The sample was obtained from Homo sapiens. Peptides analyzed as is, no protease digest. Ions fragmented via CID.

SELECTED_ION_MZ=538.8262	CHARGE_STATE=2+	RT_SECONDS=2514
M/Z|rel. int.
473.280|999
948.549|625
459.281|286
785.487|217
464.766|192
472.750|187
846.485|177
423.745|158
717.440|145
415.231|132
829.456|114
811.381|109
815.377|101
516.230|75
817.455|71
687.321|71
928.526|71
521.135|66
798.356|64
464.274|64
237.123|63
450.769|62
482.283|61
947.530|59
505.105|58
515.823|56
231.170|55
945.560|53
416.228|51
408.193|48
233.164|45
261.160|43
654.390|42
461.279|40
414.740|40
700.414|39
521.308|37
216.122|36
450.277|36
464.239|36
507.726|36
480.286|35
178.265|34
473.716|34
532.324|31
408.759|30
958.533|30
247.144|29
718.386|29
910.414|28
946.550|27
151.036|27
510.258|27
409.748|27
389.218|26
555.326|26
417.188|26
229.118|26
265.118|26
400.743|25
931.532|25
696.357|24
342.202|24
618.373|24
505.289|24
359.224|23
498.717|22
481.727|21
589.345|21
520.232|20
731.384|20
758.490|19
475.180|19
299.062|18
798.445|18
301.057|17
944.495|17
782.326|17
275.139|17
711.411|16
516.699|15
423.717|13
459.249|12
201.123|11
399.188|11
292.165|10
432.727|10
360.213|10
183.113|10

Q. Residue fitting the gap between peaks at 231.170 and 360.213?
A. The residue mass of glutamate (E) is 129.043, which matches the gap of 129.043.

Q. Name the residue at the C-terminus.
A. That is leucine or isoleucine (L/I).

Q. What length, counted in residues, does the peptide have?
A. Number of residues: 9.

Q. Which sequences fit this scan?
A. KYGRIVEVL
How sure: very strong

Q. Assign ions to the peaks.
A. y(2) = 231.170 | y(3) = 360.213 | y(4) = 459.281 | y(7) = 785.487 | y(8) = 948.549 | b(2) = 292.165 | b(4) = 505.289 | b(5) = 618.373 | b(6) = 717.440 | b(6) 2+ = 359.224 | b(7) = 846.485 | b(7) 2+ = 423.745 | b(8) = 945.560 | b(8) 2+ = 473.280 | y(3)-H2O = 342.202 | y(8)-NH3 = 931.532 | b(2)-NH3 = 275.139 | b(6)-NH3 = 700.414 | b(7)-NH3 = 829.456 | b(7)-H2O 2+ = 414.740 | b(7)-NH3 2+ = 415.231 | b(8)-NH3 = 928.526 | b(8)-H2O 2+ = 464.274 | b(8)-NH3 2+ = 464.766 | VE-CO internal = 201.123 | VE internal = 229.118
Probable co-eluting peptide: TYDSVTDKF (2+), giving b(2) = 265.118 | y(4) = 510.258 | y(6) = 696.357 | y(7) = 811.381 | b(8) = 910.414